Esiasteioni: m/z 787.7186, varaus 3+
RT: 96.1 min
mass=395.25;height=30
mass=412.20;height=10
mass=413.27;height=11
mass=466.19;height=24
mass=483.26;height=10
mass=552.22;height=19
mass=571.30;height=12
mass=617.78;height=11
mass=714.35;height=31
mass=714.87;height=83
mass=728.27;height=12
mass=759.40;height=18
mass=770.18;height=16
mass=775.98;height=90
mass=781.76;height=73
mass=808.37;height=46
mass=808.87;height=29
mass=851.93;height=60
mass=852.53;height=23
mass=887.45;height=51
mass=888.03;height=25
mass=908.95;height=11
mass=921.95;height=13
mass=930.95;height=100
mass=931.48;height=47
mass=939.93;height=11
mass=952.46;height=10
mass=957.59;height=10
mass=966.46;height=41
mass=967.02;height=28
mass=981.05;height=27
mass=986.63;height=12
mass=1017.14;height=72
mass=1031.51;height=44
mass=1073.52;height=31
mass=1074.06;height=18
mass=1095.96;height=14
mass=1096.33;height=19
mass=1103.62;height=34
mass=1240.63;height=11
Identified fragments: 1103.62 y_9, 552.22 y_9^2, 617.78 y_10^2 +M, 808.37 y_14^2, 851.93 y_15^2 +S, 887.45 y_16^2 +A, 966.46 y_18^2 +AS, 1017.14 y_19^2 +T, 1073.52 y_20^2 +L, 412.20 b_4-H2O, 413.27 b_4-NH3, 571.30 b_6-NH3, 728.27 b_8-H2O, 1240.63 b_13-H2O, 483.26 b_5-H2O or y_4-H2O, 921.95 b_18-H2O^2 or y_17-H2O^2, 930.95 y_17^2 or b_18^2, 957.59 b_10 or y_18-H2O^2, 781.76 p-H2O^3
Plausible peptides:
- QSLTASASPNGLMPSMMRPWAK: 0.99
Mods: none
Chemical formula: C101H165N29O30S3
Monoisotopic mass: 2360.1439 Da
Precursor mass error: -4.2 ppm
Matched intensity: 51%
Bonds covered: 8 of 21
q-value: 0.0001
From protein: Glucosylceramidase (AB1Y20_005708, A0AB34J2U4)
Residues: 186-207
Protein's organism: Prymnesium parvum
Precursor neutral mass: 2360.134 Da
Order taken from the database: Q1-S2, A5-S6, P9-L12, P14-K22

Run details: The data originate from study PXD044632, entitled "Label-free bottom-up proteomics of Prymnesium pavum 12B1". Organism(s): Prymnesium parvum. Recorded for this sample: strain: 12B1; material: lyophilized cell pellet; extract: tryptic peptides (urea/SDS lysate). The digest was prepared with trypsin. Instrument used: Orbitrap Fusion. Fragmentation used: CID. Fragment m/z values are accurate only to about 0.5.